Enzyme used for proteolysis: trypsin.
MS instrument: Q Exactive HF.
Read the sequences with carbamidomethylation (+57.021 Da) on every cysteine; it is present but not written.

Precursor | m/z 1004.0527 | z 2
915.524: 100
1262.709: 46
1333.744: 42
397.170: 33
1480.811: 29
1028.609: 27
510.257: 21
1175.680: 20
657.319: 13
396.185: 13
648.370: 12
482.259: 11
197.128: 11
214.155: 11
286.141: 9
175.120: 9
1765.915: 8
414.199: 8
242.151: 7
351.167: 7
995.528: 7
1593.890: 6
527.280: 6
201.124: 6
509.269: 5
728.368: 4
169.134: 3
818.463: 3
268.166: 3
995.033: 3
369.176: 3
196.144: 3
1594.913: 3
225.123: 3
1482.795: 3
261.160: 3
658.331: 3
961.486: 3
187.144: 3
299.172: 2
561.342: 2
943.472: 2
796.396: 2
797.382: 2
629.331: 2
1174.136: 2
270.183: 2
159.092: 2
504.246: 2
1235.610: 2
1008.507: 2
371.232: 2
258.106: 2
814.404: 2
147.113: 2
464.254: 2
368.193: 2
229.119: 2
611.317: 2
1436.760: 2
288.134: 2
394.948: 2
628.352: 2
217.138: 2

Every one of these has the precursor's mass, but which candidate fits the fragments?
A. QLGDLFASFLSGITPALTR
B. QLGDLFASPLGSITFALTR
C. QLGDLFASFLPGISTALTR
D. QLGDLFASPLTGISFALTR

Chosen: C (QLGDLFASFLPGISTALTR). b and y ions matched in the spectrum: 13 for A, 11 for B, 16 for C and 11 for D.

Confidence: high
Peak assignments:
y9	915.524
y12	1262.709
y13	1333.744
b4-NH3	397.170
y14	1480.811
y10	1028.609
b5-NH3	510.257
y11	1175.680
b6-NH3	657.319
b4-H2O	396.185
y6	648.370
a2	214.155
internal LGD	286.141
y1	175.120
y17	1765.915
b4	414.199
b2	242.151
parent-NH3 2+	995.528
y15	1593.890
b5	527.280
internal IS	201.124
b5-H2O	509.269
b7-NH3	728.368
y8	818.463
internal LPG	268.166
parent-H2O 2+	995.033
b2-NH3	225.123
internal LF	261.160
b9-H2O	961.486
b3	299.172
y5	561.342
b8-H2O	814.404
internal DL	229.119